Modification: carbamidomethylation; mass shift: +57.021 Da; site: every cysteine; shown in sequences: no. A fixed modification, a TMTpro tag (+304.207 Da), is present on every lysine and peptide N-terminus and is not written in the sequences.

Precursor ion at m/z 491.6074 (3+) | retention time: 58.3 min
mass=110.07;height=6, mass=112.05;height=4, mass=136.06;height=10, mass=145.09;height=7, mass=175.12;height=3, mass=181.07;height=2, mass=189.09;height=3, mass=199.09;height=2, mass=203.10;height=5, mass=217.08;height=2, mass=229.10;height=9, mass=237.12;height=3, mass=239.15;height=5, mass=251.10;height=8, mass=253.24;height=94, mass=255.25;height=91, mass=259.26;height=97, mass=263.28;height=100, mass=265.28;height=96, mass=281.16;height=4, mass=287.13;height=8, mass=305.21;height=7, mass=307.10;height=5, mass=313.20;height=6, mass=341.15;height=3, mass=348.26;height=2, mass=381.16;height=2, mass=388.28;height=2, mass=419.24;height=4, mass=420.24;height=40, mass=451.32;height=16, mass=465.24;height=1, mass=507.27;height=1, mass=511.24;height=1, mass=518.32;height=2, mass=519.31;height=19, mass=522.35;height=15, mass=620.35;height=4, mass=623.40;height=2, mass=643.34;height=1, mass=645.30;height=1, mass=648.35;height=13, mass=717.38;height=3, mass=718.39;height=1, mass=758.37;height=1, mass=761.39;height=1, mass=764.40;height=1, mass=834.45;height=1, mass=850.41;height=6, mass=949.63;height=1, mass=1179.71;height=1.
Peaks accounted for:
ion	m/z
y1+ +K	451.32
y2+ +A	522.35
y3+ +T	623.40
b1+ +D	420.24
b2+ +V	519.31
b3+ +E	648.35
b5+ +SD	850.41
b4-H2O+	717.38
a3+	620.35
intact tag	305.21
Possible identities: {"DVESDTAK": "very strong, 99%"}
Elemental formula: C50[13C]14H107N11[15N]4O23 | Precursor error: -0.8 ppm | Bonds covered: 6 of 7 | Residues the ladder does not order: S4-D5

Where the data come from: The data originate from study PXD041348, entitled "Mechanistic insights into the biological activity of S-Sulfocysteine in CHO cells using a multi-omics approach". The sample material stems from Cricetulus griseus. Recorded for this sample: run type: fraction series; strain: CHO-K1 GS; material: cells; extract: tryptic peptides, high pH reversed-phase fraction; fraction: fraction 1. Cleavage enzyme: trypsin. Instrument of acquisition: timsTOF Pro.